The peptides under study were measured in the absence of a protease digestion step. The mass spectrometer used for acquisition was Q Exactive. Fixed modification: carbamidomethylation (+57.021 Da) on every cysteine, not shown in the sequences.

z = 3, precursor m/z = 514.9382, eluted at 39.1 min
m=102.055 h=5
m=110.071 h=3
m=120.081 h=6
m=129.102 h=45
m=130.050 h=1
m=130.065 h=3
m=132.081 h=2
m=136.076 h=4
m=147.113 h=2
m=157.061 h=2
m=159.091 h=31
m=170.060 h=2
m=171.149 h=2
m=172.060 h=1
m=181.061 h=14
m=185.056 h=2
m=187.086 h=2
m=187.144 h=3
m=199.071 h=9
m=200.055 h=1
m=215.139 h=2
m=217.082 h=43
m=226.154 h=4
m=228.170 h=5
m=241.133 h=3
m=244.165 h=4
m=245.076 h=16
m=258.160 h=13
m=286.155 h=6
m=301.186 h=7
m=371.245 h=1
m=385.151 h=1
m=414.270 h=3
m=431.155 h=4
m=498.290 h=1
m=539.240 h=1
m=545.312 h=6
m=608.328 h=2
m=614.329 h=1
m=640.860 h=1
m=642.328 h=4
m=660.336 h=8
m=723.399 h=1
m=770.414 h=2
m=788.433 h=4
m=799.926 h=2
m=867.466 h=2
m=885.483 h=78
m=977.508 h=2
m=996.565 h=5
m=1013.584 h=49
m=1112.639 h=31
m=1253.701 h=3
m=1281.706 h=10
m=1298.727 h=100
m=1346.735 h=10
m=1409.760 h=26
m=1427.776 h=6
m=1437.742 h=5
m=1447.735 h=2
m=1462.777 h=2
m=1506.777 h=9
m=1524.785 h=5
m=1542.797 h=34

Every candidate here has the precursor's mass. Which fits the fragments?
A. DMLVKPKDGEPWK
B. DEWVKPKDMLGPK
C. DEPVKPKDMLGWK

Answer: B (DEWVKPKDMLGPK). Matched b and y ions: 2 for A, 14 for B and 4 for C.

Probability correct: 0.99
Peak annotations: y11 at 1298.727 | y8 at 885.483 | y9 at 1013.584 | y1-H2O at 129.102 | a2 at 217.082 | precursor at 1542.797 | y10 at 1112.639 | immonium W at 159.091 | y12-H2O at 1409.760 | b2 at 245.076 | WV-CO internal at 258.160 | y11-NH3 at 1281.706 | y6 at 660.336 | y3 at 301.186 | y5 at 545.312 | WV internal at 286.155 | y12 at 1427.776 | immonium E at 102.055 | VK internal at 228.170 | y7 at 788.433 | y2-H2O at 226.154 | y2 at 244.165 | b3 at 431.155 | y6-H2O at 642.328 | y4 at 414.270 | y7-H2O at 770.414 | y1 at 147.113 | y8-H2O at 867.466 | y9-H2O^2 at 498.290 | y11-H2O^2 at 640.860